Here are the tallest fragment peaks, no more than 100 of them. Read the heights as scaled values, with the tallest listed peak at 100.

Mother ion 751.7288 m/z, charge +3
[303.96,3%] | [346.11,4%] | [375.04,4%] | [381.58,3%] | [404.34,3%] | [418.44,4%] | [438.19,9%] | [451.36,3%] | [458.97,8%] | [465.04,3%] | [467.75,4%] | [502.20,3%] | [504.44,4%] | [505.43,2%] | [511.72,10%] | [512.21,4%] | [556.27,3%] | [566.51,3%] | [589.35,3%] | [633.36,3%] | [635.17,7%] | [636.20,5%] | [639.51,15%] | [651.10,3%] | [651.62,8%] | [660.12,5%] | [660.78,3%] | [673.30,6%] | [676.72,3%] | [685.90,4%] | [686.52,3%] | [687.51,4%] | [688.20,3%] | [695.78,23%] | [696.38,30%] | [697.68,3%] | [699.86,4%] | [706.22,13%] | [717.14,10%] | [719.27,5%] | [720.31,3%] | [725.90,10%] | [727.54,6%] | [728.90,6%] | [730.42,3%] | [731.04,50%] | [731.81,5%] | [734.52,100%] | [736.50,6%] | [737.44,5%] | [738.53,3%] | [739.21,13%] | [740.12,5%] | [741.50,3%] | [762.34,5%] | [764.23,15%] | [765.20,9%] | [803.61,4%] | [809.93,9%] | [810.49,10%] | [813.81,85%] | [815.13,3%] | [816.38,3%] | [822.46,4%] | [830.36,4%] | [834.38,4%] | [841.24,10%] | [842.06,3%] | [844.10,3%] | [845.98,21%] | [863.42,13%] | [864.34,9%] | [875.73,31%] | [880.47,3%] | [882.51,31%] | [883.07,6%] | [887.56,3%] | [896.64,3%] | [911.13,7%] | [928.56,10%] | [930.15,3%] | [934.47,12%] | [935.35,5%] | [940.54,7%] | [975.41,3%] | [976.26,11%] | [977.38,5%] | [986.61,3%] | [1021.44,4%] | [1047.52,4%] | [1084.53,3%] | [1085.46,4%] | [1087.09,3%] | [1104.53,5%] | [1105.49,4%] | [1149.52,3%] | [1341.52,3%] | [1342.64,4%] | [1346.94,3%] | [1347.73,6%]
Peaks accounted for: {"y2": 303.96, "y3": 375.04, "y5": 635.17, "y6": 764.23, "y7": 863.42, "y8": 976.26, "y9": 1104.53, "y12(2+)": 717.14, "b1": 404.34, "b3": 633.36, "b6": 934.47, "b7": 1021.44, "b8": 1149.52, "b9(2+)": 639.51, "b10(2+)": 696.38, "b12(2+)": 809.93, "b13(2+)": 875.73, "y6 iso1": 765.20, "b6 iso1": 935.35, "y8 iso1": 977.38, "y9 iso1": 1105.49}
Leading candidate: (tmtpro)-VQTSTLSQQLVEMEAER
Match probability: 0.90
Other contenders: n/a
Molecular formula: C88[13C]7H162N24[15N]2O34S; Precursor mass error: +0.1 ppm; Backbone bonds with an ion: 13 of 16; Protein: Rootletin (Crocc, Q8CJ40); Taxon: Mus musculus; Precursor neutral mass: 2252.165 Da; Stretches of unproven order: Q2-T3, S4-T5, E16-R17

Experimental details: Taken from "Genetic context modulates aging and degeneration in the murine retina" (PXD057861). Sample origin: Mus musculus. The proteins had been digested by trypsin. Spectra were recorded on Orbitrap Eclipse using CID fragmentation. Fragment masses are of low resolution, good to about 0.5 m/z.